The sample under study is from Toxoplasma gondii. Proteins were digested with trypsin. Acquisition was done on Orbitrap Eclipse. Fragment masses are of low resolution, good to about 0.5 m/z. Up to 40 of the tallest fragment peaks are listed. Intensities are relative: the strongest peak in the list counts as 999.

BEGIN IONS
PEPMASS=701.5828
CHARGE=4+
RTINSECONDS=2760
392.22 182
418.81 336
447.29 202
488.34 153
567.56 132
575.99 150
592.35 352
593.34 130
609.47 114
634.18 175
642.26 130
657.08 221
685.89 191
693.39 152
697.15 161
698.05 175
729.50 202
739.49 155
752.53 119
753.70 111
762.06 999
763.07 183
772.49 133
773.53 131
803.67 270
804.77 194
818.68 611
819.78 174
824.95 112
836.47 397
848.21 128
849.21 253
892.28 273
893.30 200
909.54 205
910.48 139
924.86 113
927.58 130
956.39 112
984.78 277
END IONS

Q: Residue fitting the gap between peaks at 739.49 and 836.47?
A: A residue mass of 97.05, that of proline (P), matches the observed gap of 96.98.

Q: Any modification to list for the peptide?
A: Yes, the peptide has oxidation on M16, oxidation on M20 and carbamidomethylation on C24.

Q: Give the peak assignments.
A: y3+ (392.22); y7++ (418.81); y8++ (447.29); b4+ (488.34); y5+ (592.35); y5+ isotope (593.34); b7+ (729.50); y6+ (739.49); b14++ (762.06); b15++ (818.68); y7+ (836.47); b16++ (892.28); b18++ (984.78)

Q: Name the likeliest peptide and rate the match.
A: RIAFPGSPSSHQQELM[+15.9949]QGPM[+15.9949]SIGC[+57.0215]R
Assignment confidence: 99%